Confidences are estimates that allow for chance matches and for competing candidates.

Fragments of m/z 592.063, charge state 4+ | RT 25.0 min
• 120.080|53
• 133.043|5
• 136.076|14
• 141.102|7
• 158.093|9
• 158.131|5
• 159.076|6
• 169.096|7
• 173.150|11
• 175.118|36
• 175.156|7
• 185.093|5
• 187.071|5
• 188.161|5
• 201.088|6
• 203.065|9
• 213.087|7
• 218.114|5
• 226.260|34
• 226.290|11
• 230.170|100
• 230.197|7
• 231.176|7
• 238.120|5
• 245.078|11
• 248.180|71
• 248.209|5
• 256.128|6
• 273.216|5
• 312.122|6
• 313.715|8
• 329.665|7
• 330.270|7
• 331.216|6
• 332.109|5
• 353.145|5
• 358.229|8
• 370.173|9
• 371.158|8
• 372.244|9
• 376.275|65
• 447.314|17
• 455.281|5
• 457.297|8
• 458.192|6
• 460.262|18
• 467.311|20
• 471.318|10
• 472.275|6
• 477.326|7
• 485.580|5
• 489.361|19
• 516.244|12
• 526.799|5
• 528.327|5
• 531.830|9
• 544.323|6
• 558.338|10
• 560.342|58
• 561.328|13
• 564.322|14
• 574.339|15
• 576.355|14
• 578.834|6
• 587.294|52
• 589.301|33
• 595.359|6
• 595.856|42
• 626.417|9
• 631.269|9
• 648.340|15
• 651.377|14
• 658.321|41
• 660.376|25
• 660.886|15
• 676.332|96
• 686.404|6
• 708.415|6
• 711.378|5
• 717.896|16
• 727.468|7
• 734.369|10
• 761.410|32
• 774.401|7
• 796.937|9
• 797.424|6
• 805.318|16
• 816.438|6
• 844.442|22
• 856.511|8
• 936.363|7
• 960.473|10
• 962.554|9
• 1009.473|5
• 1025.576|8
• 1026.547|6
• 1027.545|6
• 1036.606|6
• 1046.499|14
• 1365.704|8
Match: (+229.16)-TEESPASDEAGEK(+229.16)EAK(+229.16)
Confidence: 99%
Calculated monoisotopic mass: 2364.2265 Da
Explained intensity: 46%
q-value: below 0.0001
Protein match: Non-histone chromosomal protein HMG-14 (HMGN1, P05114)
Protein's organism: Homo sapiens
Precursor neutral mass: 2364.223 Da
Ion assignments: 230.170 is intact tag; 238.120 is int. SPA-H2O; 256.128 is int. SPA; 331.216 is b1; 332.109 is int. SDE; 371.158 is int. PASD; 376.275 is y1; 447.314 is y2; 460.262 is b2; 467.311 is y4^2; 531.830 is y5^2; 558.338 is y3-H2O; 560.342 is y6^2; 576.355 is y3; 589.301 is b3; 595.856 is y7^2; 648.340 is a4; 651.377 is y8-H2O^2; 658.321 is b4-H2O; 660.376 is y8^2; 676.332 is b4; 717.896 is y9^2; 761.410 is y10^2; 796.937 is y11^2; 1046.499 is b8

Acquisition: Source organism: Homo sapiens. Conditions of this sample: strain: SaOS-2; material: osteosarcoma cells; tmt mix: MST4 overexpression and empty vector control, three replicates each. Proteolysis was carried out with trypsin. The measurements used Orbitrap Fusion as the mass spectrometer and HCD for fragmentation.